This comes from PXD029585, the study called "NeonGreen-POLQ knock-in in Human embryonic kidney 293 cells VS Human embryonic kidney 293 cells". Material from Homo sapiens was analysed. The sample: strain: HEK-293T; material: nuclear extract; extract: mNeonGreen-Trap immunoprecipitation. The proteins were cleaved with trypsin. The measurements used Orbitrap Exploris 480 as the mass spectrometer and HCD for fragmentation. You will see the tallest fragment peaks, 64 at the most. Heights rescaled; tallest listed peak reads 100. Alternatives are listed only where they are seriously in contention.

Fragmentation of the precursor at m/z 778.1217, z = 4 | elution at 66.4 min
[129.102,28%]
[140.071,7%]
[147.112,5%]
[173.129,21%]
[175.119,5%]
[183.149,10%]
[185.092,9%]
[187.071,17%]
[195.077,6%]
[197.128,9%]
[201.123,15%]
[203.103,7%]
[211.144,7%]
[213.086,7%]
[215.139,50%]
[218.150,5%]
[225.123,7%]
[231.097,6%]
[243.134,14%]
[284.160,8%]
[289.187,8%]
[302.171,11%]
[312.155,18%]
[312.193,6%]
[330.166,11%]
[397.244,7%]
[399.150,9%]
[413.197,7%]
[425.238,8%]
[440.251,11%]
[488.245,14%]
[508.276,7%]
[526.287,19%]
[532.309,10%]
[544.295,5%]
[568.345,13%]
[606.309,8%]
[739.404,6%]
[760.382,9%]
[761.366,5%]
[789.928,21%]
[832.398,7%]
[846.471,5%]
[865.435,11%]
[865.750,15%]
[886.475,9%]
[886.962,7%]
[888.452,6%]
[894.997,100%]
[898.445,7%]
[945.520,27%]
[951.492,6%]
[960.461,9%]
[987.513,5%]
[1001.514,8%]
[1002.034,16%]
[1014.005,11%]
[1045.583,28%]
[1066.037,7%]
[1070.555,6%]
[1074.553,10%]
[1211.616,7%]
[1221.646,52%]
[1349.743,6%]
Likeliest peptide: ETGEVVDCHLSDMLQQLHSVNASKPSER
Match confidence: high, 90%
Molecular formula: C128H209N39O47S2
Matched intensity: 15%
Bond coverage: 11 of 27
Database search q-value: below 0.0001
Species: Homo sapiens
Precursor neutral mass: 3108.458 Da
Annotated peaks: 175.12 y1; 203.10 a2; 213.09 b2-H2O; 231.10 b2; 399.15 b4-H2O; 488.25 y4; 606.31 y11^2+; 832.40 y22^3+; 888.45 y8; 898.45 y24^3+; 960.46 y26^3+; 987.51 y9; 1014.01 y18^2+; 1070.56 y19^2+; 1074.55 y10; 1211.62 y11
Probable second peptide in the scan: ELSLTPITGAKPSATGYLGSVAAK [z=3] - 147.11 y1; 218.15 y2; 243.13 b2; 289.19 y3; 330.17 b3; 532.31 y6; 544.30 b5; 1221.65 y13; 1349.74 y14